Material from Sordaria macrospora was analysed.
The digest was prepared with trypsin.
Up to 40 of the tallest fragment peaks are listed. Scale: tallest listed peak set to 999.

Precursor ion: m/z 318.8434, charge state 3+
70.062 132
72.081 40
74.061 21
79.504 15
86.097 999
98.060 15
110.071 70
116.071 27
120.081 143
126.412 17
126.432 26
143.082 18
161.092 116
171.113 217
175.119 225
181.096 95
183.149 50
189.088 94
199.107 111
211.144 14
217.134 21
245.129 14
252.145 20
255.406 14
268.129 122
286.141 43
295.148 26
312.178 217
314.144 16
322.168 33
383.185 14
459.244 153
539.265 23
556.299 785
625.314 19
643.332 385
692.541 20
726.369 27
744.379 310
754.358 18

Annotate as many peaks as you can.
y1 +R (175.119); y2 +H (312.178); y3 +F (459.244); y4 +P (556.299); y5 +S (643.332); y5^2+ (322.168); y6 +T (744.379); b2 +LP (211.144); y2-17 (295.148); y5-18 (625.314); y6-18 (726.369); a2 (183.149); internal TS-28 (161.092); internal PT-28 (171.113); internal PT-18 (181.096); internal TS (189.088); internal PT (199.107); internal PF-28 (217.134); internal PF (245.129); internal PTS-18 (268.129); internal PTS (286.141); imm(T) (74.061); imm(L/I) (86.097); imm(H) (110.071); imm(F) (120.081)

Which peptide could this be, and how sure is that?
LPTSPFHR
Confidence: 0.99
Alternatives: n/a

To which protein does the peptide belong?
GRIP domain-containing protein (SMACR_06246, A0A8S8ZCZ8), residues 410 to 417.

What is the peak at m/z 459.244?
m/z 459.244 is identified as y3, representing the last 3 residues (FHR), charge 1+.

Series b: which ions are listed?
b2.

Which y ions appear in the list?
y1, y2, y3, y4, y5 and y6.